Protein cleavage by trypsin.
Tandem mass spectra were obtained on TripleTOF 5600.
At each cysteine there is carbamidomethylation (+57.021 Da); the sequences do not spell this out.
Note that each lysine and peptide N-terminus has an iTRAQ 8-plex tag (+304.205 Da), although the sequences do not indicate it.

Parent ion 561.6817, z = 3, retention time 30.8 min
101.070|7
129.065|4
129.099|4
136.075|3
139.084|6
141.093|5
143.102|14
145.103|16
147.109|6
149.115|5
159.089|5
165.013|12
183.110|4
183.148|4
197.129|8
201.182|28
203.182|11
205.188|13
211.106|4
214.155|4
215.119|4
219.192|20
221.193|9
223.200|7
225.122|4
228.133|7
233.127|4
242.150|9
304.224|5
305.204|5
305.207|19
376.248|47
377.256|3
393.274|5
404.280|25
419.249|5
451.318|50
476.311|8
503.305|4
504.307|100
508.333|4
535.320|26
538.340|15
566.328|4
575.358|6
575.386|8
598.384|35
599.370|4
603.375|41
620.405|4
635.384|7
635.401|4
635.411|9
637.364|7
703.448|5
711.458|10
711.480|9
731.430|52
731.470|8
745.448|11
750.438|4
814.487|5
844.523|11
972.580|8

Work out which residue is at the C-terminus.
Lysine, i.e. K.

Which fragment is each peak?
y1 +K 451.318; y2 +F 598.384; y3 +L 711.480; b1 +A 376.248; b2 +Q 504.307; b3 +V 603.375; b4 +Q 731.430; b5 +L 844.523; b6 +Q 972.580; a2 476.311; a3 575.386; int QL-28 214.155; int QV 228.133; int QL 242.150; immonium Q 101.070

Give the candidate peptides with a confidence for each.
AQVQLQLFK
Match confidence: 99%

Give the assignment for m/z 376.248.
At m/z 376.248: b1, corresponding to the first residue (A), charge 1+.